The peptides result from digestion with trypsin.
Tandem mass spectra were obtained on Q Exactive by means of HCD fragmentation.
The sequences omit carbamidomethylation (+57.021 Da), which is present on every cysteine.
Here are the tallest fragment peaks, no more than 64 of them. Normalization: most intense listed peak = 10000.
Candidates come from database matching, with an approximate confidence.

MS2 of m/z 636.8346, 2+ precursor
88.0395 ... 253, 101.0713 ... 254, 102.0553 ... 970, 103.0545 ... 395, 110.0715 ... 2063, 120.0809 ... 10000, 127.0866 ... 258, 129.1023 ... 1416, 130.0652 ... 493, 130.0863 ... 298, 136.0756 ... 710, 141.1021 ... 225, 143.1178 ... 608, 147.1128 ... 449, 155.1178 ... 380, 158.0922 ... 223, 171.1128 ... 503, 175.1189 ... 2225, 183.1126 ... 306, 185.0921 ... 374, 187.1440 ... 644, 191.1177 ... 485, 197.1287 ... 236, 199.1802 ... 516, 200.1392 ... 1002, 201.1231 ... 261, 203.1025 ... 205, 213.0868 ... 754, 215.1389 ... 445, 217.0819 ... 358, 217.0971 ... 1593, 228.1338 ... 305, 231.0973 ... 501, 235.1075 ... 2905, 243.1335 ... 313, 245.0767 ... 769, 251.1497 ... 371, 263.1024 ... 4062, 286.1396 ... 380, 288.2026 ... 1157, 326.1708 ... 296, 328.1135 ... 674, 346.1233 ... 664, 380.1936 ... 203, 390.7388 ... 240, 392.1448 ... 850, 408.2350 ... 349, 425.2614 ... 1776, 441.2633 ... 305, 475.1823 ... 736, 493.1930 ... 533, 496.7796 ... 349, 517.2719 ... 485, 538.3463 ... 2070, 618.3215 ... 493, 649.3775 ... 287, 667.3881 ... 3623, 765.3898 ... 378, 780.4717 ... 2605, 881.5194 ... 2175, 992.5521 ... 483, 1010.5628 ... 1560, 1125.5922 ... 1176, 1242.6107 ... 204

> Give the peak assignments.
175.12 (y1 +R); 288.20 (y2 +I); 425.26 (y3 +H); 538.35 (y4 +L); 667.39 (y5 +E); 780.47 (y6 +I); 390.74 (y6^2+); 881.52 (y7 +T); 441.26 (y7^2+); 1010.56 (y8 +E); 1125.59 (y9 +D); 263.10 (b2 +FD); 392.14 (b3 +E); 493.19 (b4 +T); 158.09 (y1-NH3); 408.24 (y3-NH3); 649.38 (y5-H2O); 992.55 (y8-H2O); 496.78 (y8-H2O^2+); 475.18 (b4-H2O); 235.11 (a2); 187.14 (int. TI-CO); 197.13 (int. TI-H2O); 203.10 (int. ET-CO); 213.09 (int. ET-H2O); 215.14 (int. TI); 217.08 (int. DE-CO); 231.10 (int. ET); 243.13 (int. IE); 245.08 (int. DE); 251.15 (int. LH); 328.11 (int. DET-H2O); 346.12 (int. DET); 380.19 (int. ELH); 88.04 (D immonium); 102.06 (E immonium); 110.07 (H immonium); 120.08 (F immonium)

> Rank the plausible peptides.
{"FDETIELHIR": "99%"}

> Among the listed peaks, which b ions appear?
b2, b3 and b4.

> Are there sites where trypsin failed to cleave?
Zero.